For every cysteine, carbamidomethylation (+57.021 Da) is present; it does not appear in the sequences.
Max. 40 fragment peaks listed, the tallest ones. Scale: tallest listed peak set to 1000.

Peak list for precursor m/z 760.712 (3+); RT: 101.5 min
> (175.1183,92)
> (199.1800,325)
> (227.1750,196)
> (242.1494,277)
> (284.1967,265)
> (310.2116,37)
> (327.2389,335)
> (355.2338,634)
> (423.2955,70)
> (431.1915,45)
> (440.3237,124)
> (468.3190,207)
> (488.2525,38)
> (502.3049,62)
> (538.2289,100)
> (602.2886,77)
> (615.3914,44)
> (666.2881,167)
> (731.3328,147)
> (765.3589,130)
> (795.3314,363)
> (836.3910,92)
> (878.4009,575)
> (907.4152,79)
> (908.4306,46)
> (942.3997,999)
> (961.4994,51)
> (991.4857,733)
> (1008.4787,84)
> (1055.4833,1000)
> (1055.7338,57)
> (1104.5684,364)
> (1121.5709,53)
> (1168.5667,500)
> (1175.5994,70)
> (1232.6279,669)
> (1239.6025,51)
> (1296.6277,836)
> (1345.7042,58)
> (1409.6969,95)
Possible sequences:
#1 VTSISPGMVDTAITAAYNPTDR: 90%
Formula: C97H158N26O35S | Explained intensity: 6% | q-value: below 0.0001 | Measured neutral mass: 2279.114 Da
Annotation: [(175.1183, "y1"), (488.2525, "y4"), (602.2886, "y5"), (765.3589, "y6"), (836.3910, "y7"), (907.4152, "y8"), (1008.4787, "y9"), (1121.5709, "y10")]

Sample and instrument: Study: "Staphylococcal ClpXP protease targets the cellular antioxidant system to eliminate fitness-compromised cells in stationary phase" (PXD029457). Sample from Staphylococcus aureus. Cleaved with trypsin. These spectra were measured on Orbitrap Fusion Lumos.